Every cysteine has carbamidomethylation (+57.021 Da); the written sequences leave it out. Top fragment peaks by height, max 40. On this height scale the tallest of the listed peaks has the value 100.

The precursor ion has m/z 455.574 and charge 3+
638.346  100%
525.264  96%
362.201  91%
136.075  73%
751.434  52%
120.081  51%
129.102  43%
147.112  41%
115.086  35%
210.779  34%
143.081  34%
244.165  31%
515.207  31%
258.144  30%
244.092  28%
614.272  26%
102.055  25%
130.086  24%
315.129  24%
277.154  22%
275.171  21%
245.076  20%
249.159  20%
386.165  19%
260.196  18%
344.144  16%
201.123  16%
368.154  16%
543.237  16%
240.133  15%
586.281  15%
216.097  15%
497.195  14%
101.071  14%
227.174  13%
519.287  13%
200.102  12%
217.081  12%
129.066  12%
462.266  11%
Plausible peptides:
1. AAGADEVILYSQK (prob. 0.99)
Elemental formula: C60H97N15O21; Theoretical neutral mass: 1363.6983 Da; Bonds covered: 10 of 12; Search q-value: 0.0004; Residues whose order the peaks leave open: A4-D5
Labelled peaks: Imm-Q = 101.071, Imm-E = 102.055, a2 = 115.086, AG internal = 129.066, y1-H2O = 129.102, y1-NH3 = 130.086, Imm-Y = 136.075, b2 = 143.081, y1 = 147.112, b3 = 200.102, SQ internal = 216.097, DE-CO internal = 217.081, IL internal = 227.174, GAD internal = 244.092, DE internal = 245.076, LY-CO internal = 249.159, y2-NH3 = 258.144, y2 = 275.171, LY internal = 277.154, AGAD internal = 315.129, DEV internal = 344.144, y3 = 362.201, b5-H2O = 368.154, b5 = 386.165, b6-H2O = 497.195, b6 = 515.207, y4 = 525.264, a7 = 586.281, b7 = 614.272, y5 = 638.346, y6 = 751.434

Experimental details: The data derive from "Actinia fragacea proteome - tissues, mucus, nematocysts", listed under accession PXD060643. Biological source: Actinia fragacea. Experimental condition: extract: SDT buffer protein extract, trypsin digest. Digest: trypsin. Tandem mass spectra were obtained on Q Exactive HF.